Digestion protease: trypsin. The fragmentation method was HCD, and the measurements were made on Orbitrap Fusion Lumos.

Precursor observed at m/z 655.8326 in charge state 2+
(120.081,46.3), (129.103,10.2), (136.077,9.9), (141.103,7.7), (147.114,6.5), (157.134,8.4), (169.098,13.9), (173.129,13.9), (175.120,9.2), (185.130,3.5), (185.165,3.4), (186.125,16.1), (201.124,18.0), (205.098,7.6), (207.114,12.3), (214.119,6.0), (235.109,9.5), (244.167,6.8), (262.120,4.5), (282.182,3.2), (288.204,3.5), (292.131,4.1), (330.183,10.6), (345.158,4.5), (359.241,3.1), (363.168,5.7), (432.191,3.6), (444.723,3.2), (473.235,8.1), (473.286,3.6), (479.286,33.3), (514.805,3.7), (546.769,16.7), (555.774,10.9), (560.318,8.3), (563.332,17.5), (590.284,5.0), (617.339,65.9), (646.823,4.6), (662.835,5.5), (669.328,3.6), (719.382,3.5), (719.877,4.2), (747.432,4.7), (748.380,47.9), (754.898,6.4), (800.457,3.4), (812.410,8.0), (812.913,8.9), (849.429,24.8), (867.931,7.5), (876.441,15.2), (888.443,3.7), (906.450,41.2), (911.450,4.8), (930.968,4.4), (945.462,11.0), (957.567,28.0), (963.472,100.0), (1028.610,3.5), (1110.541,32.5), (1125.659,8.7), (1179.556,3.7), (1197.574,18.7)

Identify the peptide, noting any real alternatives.
LSFGGTMGSNALR
Match confidence: near certain
Other candidates: none

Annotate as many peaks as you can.
963.472 (y10) | 617.339 (y6) | 748.380 (y7) | 120.081 (immonium F) | 906.450 (y9) | 1110.541 (y11) | 849.429 (y8) | 1197.574 (y12) | 201.124 (b2) | 546.769 (y11-H2O^2) | 173.129 (a2) | 207.114 (int. SF-CO) | 945.462 (y10-H2O) | 555.774 (y11^2) | 330.183 (b3-H2O) | 235.109 (int. SF) | 175.120 (y1) | 157.134 (int. AL-CO) | 560.318 (y5) | 473.235 (y10-H2O^2) | 205.098 (int. FG) | 363.168 (int. FGGT) | 590.284 (y12-H2O^2) | 646.823 (p-H2O^2) | 262.120 (int. FGG) | 292.131 (int. SFG) | 888.443 (y9-H2O) | 1179.556 (y12-H2O) | 473.286 (y4) | 288.204 (y2) | 185.130 (int. AL) | 444.723 (y9-H2O^2) | 359.241 (y3)

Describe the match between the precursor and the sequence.
Theoretical m/z 655.8297; mass error +4.4 ppm.

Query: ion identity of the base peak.
Peak at m/z 963.472, assigned y10: the last 10 residues (GGTMGSNALR), charge 1+.